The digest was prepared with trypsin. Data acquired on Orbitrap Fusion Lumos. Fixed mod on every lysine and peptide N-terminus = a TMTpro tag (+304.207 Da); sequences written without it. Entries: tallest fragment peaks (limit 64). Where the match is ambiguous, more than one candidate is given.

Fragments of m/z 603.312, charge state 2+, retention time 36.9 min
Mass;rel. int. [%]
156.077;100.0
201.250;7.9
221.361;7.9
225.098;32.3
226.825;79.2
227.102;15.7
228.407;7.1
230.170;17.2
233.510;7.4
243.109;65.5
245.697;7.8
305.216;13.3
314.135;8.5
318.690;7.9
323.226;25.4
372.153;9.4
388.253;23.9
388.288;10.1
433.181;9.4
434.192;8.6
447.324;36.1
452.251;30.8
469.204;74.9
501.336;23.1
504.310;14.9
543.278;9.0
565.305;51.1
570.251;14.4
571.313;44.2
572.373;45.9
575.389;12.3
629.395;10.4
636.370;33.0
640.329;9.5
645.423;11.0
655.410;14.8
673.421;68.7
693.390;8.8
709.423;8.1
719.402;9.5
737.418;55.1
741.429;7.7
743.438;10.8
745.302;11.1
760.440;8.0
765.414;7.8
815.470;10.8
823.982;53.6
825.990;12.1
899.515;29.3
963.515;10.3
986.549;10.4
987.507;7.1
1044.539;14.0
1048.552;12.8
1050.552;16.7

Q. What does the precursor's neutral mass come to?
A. Multiplying (m/z − 1.00728) by 2 gives a neutral mass of 1204.609 Da.

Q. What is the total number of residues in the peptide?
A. 8 residues long.

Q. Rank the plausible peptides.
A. {"M[Oxidation]IATPESH": 0.99}

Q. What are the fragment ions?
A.
156.077 y1
225.098 y2-H2O
243.109 y2
305.216 intact tag
314.135 internal-PES
372.153 y3
452.251 b1
469.204 y4
501.336 b2-CH4SO
570.251 y5
571.313 precursor-CH4SO²⁺
572.373 b3-CH4SO
636.370 b3
673.421 b4-CH4SO
709.423 a4
719.402 b4-H2O
737.418 b4
899.515 b6-CH4SO
963.515 b6
986.549 b7-CH4SO
1050.552 b7

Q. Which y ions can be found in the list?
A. y1, y2, y3, y4 and y5.

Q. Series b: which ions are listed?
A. b1, b3, b4, b6 and b7.

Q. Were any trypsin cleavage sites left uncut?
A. None present.

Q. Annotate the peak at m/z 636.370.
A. m/z 636.370 = b3; the first 3 residues (MIA), charge 1+.